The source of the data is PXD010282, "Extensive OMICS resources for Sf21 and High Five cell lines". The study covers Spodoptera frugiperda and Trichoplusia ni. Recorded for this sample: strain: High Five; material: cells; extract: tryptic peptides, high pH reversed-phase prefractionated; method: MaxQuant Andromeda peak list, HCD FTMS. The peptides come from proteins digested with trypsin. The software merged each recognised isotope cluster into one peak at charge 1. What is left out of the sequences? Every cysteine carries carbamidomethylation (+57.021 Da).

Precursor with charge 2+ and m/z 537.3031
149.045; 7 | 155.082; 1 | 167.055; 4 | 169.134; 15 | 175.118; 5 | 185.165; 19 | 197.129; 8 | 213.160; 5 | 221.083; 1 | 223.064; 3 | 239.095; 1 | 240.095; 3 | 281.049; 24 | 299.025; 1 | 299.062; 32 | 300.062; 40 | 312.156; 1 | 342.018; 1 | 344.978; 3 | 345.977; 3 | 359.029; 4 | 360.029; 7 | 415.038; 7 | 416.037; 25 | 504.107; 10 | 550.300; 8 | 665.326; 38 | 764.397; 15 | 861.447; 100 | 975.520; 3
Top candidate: VIPVDFIDR
Match confidence: very strong
Mods: none; Chemical formula: C50H80N12O14; Share of listed intensity explained: 54%; Cleavages seen: 5 of 8; From protein: Leucine-rich repeat-containing protein 15-like (LOC113495819, A0A7E5VQL2); Order not shown by the fragments: V1-I2, F6-D8
Identified fragments: 175.118 is y1; 550.300 is y4; 665.326 is y5; 764.397 is y6; 861.447 is y7; 213.160 is b2; 185.165 is a2; 169.134 is internal-PV-28; 197.129 is internal-PV; 312.156 is internal-PVD